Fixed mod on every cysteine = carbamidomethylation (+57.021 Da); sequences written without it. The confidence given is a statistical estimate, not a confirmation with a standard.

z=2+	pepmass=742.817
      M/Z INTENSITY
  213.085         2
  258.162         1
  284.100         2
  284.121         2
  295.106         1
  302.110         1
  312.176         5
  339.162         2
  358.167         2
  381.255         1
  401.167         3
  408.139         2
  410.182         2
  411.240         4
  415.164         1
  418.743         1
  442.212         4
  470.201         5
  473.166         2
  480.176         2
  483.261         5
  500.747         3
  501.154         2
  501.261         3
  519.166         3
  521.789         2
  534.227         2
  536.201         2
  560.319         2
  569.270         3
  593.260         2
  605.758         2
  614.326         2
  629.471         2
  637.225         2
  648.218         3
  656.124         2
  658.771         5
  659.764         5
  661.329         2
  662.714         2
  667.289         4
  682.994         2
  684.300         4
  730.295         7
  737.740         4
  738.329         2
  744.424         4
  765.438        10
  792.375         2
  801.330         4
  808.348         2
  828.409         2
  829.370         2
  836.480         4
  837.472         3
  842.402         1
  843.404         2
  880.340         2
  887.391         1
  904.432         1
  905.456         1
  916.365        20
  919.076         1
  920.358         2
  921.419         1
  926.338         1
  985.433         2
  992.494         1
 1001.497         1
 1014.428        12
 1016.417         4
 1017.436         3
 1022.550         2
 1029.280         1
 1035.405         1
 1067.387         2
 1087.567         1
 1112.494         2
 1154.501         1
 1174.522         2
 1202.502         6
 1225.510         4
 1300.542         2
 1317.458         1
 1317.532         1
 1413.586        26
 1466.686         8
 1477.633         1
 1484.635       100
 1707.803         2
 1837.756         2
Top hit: APDWVDAEECHR, probability 99%
Modifications: only the fixed ones | Elemental formula: C62H89N19O22S | Share of listed intensity explained: 22% | Bonds covered: 8 of 11 | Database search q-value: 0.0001 | Measured neutral mass: 1483.619 Da
Peak identities: 312.176 = y2 +HR; 730.295 = y5 +EEC; 801.330 = y6 +A; 401.167 = y6++; 916.365 = y7 +D; 658.771 = y10++ +DWV; 1413.586 = y11 +P; 284.121 = b3 +APD; 470.201 = b4 +W; 569.270 = b5 +V; 684.300 = b6 +D

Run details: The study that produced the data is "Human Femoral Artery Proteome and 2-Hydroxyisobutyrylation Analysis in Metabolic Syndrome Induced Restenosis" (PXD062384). Material from Homo sapiens was analysed. The proteins had been digested by trypsin. MS instrument: timsTOF Pro. Multiply charged fragments may be listed at their singly charged m/z, since the data were charge-deconvoluted.